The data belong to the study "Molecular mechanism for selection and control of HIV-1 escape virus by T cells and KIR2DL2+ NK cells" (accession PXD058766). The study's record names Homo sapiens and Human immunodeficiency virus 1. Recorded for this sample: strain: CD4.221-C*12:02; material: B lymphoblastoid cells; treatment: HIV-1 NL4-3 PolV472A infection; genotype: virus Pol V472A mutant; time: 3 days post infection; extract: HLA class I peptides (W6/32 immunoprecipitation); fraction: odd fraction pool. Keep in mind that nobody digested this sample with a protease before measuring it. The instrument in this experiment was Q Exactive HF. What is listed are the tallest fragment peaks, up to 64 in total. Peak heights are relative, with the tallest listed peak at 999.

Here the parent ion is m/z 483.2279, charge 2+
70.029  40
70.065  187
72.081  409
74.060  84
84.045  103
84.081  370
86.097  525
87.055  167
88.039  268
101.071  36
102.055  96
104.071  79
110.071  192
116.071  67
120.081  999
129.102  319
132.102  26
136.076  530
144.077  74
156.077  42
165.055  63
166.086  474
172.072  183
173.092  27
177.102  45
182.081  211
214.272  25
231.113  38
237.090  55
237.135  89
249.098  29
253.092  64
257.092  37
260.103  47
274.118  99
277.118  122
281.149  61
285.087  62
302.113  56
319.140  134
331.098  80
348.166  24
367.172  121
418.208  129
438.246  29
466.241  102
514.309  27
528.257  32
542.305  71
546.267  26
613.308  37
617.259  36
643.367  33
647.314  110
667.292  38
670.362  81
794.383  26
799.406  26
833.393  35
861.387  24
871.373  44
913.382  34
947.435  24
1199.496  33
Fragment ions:
immonium V: 72.081
immonium T: 74.060
immonium Q-17: 84.045
a1: 87.055
immonium Q: 101.071
immonium H: 110.071
immonium F: 120.081
immonium Y: 136.076
a2: 144.077
b2: 172.072
y1: 182.081
internal-HV: 237.135
y2: 281.149
b3-17: 302.113
b3: 319.140
internal-TQH: 367.172
y3: 418.208
internal-TQHV: 466.241
y4-18: 528.257
y4: 546.267
y5: 647.314
b6-18: 667.292
y6: 794.383
y7-18: 833.393
Leading candidate: NGFTQHVY
How sure: 0.99
Competing matches: none
Mods: none
Chemical formula: C44H60N12O13
Monoisotopic mass: 964.4403 Da
Error: +1.0 ppm
Explained intensity: 51%